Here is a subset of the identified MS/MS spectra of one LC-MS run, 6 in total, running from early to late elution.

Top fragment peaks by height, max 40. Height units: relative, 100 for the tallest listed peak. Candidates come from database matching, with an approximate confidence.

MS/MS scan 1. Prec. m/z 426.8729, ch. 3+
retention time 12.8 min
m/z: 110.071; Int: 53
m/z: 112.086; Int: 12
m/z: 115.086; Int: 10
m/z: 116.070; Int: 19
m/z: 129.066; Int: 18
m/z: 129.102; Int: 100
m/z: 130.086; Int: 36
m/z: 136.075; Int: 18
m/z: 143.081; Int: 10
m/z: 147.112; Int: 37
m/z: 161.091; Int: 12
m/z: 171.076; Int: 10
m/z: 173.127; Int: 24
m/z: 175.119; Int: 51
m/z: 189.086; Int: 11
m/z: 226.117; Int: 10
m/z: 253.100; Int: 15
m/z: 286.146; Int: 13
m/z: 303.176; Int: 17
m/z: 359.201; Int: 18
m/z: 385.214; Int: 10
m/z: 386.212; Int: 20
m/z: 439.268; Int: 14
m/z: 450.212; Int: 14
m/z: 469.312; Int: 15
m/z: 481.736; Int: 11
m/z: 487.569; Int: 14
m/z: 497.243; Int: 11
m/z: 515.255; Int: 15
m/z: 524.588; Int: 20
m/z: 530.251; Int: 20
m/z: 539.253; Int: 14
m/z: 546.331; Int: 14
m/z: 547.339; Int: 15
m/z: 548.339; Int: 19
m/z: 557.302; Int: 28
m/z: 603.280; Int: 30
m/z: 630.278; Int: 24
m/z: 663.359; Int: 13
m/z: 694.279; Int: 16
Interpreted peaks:
| m/z | ion |
|---|---|
| 175.119 | y1 +R |
| 303.176 | y2 +Q |
| 450.212 | y3 +M[Oxidation] |
| 694.279 | y5 +DE |
| 286.146 | y2-NH3 |
| 386.212 | y3-CH4SO |
| 515.255 | y4-CH4SO |
| 226.117 | b2-NH3 |
| 439.268 | b4-H2O |
| 112.086 | R-NH3 immonium |
Rank 1: KNLTQDEM[Oxidation]QR 0.90
Calculated mass: 1277.6034 Da
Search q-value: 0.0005
Source protein: Eukaryotic translation initiation factor 3 subunit A (EIF3A, Q14152)
Position in protein: 308-317

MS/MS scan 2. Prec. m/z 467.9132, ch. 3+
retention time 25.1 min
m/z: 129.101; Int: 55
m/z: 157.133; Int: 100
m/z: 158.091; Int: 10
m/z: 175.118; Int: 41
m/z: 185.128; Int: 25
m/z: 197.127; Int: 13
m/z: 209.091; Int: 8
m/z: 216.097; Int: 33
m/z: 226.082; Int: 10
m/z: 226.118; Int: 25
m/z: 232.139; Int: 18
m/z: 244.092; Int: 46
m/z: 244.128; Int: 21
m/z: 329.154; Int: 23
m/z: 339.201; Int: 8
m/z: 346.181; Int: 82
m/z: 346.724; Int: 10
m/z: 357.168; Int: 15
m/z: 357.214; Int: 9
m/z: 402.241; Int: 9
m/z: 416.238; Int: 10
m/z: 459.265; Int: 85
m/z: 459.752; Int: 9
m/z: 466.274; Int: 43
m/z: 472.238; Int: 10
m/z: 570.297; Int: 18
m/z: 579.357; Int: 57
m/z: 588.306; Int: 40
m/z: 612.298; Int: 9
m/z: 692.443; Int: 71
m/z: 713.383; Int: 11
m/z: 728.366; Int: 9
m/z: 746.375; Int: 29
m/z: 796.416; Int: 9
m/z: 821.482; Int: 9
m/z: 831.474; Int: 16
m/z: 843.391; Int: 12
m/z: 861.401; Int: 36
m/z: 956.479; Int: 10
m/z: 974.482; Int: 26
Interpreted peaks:
| m/z | ion |
|---|---|
| 175.118 | y1 +R |
| 232.139 | y2 +G |
| 346.181 | y3 +N |
| 459.265 | y4 +I |
| 588.306 | y5 +E |
| 746.375 | y7 +GT |
| 861.401 | y8 +D |
| 974.482 | y9 +L |
| 185.128 | b2 +AL |
| 713.383 | b7 |
| 472.238 | b9++ +TE |
| 158.091 | y1-NH3 |
| 329.154 | y3-NH3 |
| 570.297 | y5-H2O |
| 728.366 | y7-H2O |
| 843.391 | y8-H2O |
| 956.479 | y9-H2O |
| 796.416 | b8-H2O |
| 157.133 | a2 |
| 244.128 | DK internal |
| 357.214 | LDK internal |
Rank 1: ALDKLDGTEINGR 0.99
Calculated mass: 1400.7260 Da
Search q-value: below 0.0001
Source protein: Serine/arginine-rich splicing factor 6 (SRSF6, Q13247)
Position in protein: 162-174

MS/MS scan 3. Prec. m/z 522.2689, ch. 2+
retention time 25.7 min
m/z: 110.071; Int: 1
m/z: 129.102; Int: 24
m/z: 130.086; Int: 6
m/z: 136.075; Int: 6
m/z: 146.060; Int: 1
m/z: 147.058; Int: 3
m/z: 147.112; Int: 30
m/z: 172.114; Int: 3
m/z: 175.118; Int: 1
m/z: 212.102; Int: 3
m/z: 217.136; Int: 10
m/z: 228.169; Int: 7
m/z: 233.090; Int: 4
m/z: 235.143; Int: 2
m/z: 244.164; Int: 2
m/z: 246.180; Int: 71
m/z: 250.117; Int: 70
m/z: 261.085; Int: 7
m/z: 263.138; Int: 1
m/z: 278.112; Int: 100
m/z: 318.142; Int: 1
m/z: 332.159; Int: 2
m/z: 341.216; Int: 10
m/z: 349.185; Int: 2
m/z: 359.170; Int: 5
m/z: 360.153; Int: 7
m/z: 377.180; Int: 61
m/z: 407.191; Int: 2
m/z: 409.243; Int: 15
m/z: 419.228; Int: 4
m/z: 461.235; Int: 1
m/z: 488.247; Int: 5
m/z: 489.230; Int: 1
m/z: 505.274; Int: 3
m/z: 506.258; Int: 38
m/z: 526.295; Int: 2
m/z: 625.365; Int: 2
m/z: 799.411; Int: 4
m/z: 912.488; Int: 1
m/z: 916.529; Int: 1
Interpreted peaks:
| m/z | ion |
|---|---|
| 147.112 | y1 +K |
| 244.164 | y2 +P |
| 341.216 | y3 +P |
| 526.295 | y5 +NA |
| 625.365 | y6 +V |
| 799.411 | y7 +C[+71.0371] |
| 912.488 | y8 +L |
| 129.102 | y1-H2O |
| 130.086 | y1-NH3 |
| 217.136 | a2 |
Rank 1: MLC[+71.0371]VNAPPK 0.90
Source protein: Protein FAM98A (FAM98A, Q8NCA5)
Position in protein: 124-132

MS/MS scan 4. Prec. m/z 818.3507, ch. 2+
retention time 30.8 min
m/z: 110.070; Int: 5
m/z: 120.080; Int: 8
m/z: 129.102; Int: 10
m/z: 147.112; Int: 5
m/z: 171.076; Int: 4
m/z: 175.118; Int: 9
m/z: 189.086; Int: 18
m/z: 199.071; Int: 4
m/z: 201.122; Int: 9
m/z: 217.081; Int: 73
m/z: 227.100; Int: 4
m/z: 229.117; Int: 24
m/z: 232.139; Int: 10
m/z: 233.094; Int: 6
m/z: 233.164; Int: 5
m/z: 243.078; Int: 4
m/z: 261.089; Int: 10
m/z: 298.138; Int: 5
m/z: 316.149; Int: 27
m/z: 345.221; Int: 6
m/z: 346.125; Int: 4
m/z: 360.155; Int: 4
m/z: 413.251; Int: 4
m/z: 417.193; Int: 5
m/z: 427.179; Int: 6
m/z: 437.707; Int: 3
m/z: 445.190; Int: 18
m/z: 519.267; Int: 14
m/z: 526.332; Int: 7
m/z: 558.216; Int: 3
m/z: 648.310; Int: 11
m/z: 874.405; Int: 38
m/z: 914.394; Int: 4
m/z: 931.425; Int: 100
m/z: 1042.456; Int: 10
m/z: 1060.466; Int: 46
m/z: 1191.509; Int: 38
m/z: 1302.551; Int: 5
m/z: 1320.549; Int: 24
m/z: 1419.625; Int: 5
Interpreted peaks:
| m/z | ion |
|---|---|
| 175.118 | y1 +R |
| 232.139 | y2 +G |
| 345.221 | y3 +L |
| 519.267 | y4 +C[+71.0371] |
| 648.310 | y5 +E |
| 874.405 | y7 +PE |
| 437.707 | y7++ |
| 931.425 | y8 +G |
| 1060.466 | y9 +E |
| 1191.509 | y10 +M |
| 1320.549 | y11 +E |
| 1419.625 | y12 +V |
| 217.081 | b2 +SE |
| 316.149 | b3 +V |
| 445.190 | b4 +E |
| 914.394 | y8-NH3 |
| 1042.456 | y9-H2O |
| 199.071 | b2-H2O |
| 298.138 | b3-H2O |
| 427.179 | b4-H2O |
| 558.216 | b5-H2O |
| 189.086 | a2 |
| 417.193 | a4 |
| 201.122 | EV-CO internal |
| 227.100 | PE internal |
| 229.117 | EV internal |
| 233.094 | EM-CO internal |
| 243.078 | EM-H2O internal |
| 261.089 | EM internal |
| 360.155 | VEM internal |
Rank 1: SEVEMEGPEEC[+71.0371]LGR 0.90
Source protein: Bromodomain adjacent to zinc finger domain protein 2A (BAZ2A, Q9UIF9)
Position in protein: 1027-1040

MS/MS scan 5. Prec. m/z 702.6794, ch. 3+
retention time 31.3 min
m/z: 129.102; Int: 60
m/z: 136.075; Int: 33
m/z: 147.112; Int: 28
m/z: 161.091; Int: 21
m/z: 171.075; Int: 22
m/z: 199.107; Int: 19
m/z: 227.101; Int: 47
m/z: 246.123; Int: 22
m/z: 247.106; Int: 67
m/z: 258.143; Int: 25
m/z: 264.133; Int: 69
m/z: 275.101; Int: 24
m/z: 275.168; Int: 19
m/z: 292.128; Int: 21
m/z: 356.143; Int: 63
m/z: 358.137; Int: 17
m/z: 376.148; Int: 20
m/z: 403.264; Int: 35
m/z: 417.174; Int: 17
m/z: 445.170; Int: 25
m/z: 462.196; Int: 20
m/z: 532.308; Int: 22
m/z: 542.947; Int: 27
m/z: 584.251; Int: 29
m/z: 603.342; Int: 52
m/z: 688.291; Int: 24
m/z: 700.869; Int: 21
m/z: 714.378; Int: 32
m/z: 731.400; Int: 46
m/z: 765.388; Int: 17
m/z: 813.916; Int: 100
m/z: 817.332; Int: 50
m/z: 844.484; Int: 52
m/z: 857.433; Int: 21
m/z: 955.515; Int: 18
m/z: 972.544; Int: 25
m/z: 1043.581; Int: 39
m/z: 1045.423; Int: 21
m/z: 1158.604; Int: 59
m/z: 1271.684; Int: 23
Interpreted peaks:
| m/z | ion |
|---|---|
| 147.112 | y1 +K |
| 275.168 | y2 +Q |
| 403.264 | y3 +K |
| 532.308 | y4 +E |
| 603.342 | y5 +A |
| 731.400 | y6 +Q |
| 844.484 | y7 +L |
| 972.544 | y8 +Q |
| 1043.581 | y9 +A |
| 1158.604 | y10 +D |
| 1271.684 | y11 +I |
| 700.869 | y12++ +E |
| 765.388 | y13++ +E |
| 813.916 | y14++ +P |
| 857.433 | y15++ +S |
| 292.128 | b2 +QY |
| 129.102 | y1-H2O |
| 258.143 | y2-NH3 |
| 714.378 | y6-NH3 |
| 955.515 | y8-NH3 |
| 275.101 | b2-NH3 |
| 376.148 | b3-NH3 |
| 462.196 | b4-H2O |
| 688.291 | b6-H2O |
| 817.332 | b7-H2O |
| 264.133 | a2 |
| 199.107 | PE-CO internal |
| 227.101 | PE internal |
| 356.143 | PEE internal |
| 584.251 | PEEID internal |
| 136.075 | Y immonium |
Rank 1: QYTSPEEIDAQLQAEKQK 0.99
Calculated mass: 2105.0277 Da
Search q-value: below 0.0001
Source protein: 28 kDa heat- and acid-stable phosphoprotein (PDAP1, Q13442)
Position in protein: 16-33

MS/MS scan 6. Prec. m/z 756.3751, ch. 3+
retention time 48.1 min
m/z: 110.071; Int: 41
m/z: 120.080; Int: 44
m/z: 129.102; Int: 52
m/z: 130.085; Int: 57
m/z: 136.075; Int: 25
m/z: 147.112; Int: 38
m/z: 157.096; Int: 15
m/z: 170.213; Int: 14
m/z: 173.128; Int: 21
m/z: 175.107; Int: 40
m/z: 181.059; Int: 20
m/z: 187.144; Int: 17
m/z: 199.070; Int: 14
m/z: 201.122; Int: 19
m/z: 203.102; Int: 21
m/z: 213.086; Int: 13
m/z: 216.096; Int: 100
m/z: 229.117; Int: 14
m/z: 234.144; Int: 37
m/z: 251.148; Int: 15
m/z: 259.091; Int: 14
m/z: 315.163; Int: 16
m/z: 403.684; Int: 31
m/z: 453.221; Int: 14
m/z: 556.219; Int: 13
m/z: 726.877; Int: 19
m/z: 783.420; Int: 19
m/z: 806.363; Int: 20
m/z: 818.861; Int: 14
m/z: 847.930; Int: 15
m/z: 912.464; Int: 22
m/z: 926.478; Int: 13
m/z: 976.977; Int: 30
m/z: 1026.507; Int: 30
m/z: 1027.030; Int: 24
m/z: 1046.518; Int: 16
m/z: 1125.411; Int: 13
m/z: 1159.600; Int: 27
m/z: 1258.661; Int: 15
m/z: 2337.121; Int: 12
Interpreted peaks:
| m/z | ion |
|---|---|
| 147.112 | y1 +K |
| 234.144 | y2 +S |
| 726.877 | y12++ |
| 783.420 | y13++ +L |
| 847.930 | y14++ +E |
| 912.464 | y15++ +E |
| 976.977 | y16++ +E |
| 1026.507 | y17++ +V |
| 216.096 | b2 +SQ |
| 315.163 | b3 +V |
| 129.102 | y1-H2O |
| 130.085 | y1-NH3 |
| 199.070 | b2-NH3 |
| 556.219 | b5-NH3 |
| 173.128 | LS-CO internal |
| 201.122 | LS internal |
| 229.117 | VE internal |
| 259.091 | EE internal |
| 120.080 | F immonium |
Rank 1: SQVEEELFSVRVQMEELSK 0.90
Calculated mass: 2266.1151 Da
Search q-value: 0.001
Source protein: Plectin (PLEC, Q15149)
Position in protein: 2361-2379

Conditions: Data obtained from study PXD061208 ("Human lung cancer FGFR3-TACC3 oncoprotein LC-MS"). Organism(s): Homo sapiens. The sample: strain: A549; material: cell lysate immunoprecipitate; extract: anti-FLAG immunoprecipitation. Proteins were digested with trypsin. Run on Orbitrap Exploris 480, fragmented with HCD.